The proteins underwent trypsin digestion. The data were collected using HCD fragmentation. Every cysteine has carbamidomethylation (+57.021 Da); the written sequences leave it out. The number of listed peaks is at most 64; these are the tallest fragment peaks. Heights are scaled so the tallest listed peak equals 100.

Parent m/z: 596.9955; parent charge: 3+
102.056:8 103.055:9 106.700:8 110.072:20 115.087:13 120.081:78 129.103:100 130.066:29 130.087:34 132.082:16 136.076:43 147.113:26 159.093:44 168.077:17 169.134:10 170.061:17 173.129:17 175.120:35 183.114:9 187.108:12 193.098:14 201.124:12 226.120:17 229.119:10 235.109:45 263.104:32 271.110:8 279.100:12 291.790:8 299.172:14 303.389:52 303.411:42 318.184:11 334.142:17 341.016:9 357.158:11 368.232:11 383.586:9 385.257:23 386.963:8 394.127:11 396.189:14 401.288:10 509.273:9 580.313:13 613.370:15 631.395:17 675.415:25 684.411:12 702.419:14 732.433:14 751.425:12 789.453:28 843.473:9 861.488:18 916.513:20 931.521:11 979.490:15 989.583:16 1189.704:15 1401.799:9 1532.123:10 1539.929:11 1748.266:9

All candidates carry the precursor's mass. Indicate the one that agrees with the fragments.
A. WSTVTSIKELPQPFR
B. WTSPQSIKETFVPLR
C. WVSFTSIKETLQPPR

B - WTSPQSIKETFVPLR. b and y ions matched in the spectrum: 1 for A, 7 for B and 1 for C.

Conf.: 0.99
Assignments:
| m/z | ion |
|---|---|
| 102.056 | imm. E |
| 120.081 | imm. F |
| 159.093 | imm. W |
| 175.120 | y1+ |
| 357.158 | b3-H2O+ |
| 368.232 | y3-NH3+ |
| 385.257 | y3+ |
| 631.395 | y5+ |
| 751.425 | y13++ |
| 843.473 | y7-H2O+ |
| 861.488 | y7+ |
| 989.583 | y8+ |
| 1189.704 | y10+ |